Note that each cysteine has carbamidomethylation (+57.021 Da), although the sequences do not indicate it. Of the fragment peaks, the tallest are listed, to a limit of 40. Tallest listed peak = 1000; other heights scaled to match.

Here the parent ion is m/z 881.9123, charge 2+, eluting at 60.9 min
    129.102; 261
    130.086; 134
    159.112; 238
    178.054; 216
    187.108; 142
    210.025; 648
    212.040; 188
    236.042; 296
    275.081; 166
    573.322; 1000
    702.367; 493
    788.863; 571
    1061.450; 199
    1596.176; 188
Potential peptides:
1) SVNCDEEKVEPLSEK - 60%
2) something unlisted - 40%
Neutral mass: 1761.810 Da
Peak assignments:
573.322: y5
702.367: y6
788.863: y13++
187.108: b2
1061.450: b9
129.102: y1-H2O
130.086: y1-NH3
159.112: a2
275.081: internal NC

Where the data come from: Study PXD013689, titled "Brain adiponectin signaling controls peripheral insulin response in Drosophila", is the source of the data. Sample source (organism): Drosophila melanogaster. Sample details: material: whole larvae lysate; extract: anti-Myc immunoprecipitation. The peptides come from proteins digested with trypsin. Spectra from Q Exactive.